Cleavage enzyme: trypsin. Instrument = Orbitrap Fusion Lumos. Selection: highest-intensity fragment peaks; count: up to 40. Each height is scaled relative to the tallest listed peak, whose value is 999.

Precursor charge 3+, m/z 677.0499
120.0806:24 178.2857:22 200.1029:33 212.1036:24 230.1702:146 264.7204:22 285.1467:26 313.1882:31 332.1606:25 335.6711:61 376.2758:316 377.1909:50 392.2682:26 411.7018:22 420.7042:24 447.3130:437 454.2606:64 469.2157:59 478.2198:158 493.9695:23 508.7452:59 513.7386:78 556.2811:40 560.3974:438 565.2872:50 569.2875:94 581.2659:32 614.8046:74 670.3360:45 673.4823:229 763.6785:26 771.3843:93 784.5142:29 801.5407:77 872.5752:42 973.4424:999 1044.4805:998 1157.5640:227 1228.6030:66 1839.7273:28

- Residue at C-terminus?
  Lysine, symbol K.

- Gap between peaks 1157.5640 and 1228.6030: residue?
  The step is 71.0390; alanine (A) has residue mass 71.0371 and matches it.

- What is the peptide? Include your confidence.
  (tmt)-SHDTTSDALAQLLAK(tmt)
How sure: 99%

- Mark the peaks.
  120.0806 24 ?
178.2857 22 ?
200.1029 33 internal AQ
212.1036 24 ?
230.1702 146 intact tag
264.7204 22 ?
285.1467 26 b3^2+
313.1882 31 internal LAQ
332.1606 25 ?
335.6711 61 b4^2+
376.2758 316 y1
377.1909 50 b5-H2O^2+
392.2682 26 ?
411.7018 22 ?
420.7042 24 b6-H2O^2+
447.3130 437 y2
454.2606 64 b2
469.2157 59 ?
478.2198 158 b7-H2O^2+
493.9695 23 ?
508.7452 59 ?
513.7386 78 b8-H2O^2+
556.2811 40 ?
560.3974 438 y3
565.2872 50 ?
569.2875 94 b3
581.2659 32 ?
614.8046 74 b10^2+
670.3360 45 b4
673.4823 229 y4
763.6785 26 ?
771.3843 93 b5
784.5142 29 y5-NH3
801.5407 77 y5
872.5752 42 y6
973.4424 999 b7
1044.4805 998 b8
1157.5640 227 b9
1228.6030 66 b10
1839.7273 28 ?

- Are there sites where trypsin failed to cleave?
  Zero missed sites.

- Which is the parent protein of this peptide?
  Caveolae associated protein 3 (CAVIN3, A0A8I3N1D8), residues 193 to 207; it is shared, with other genes numbering 1.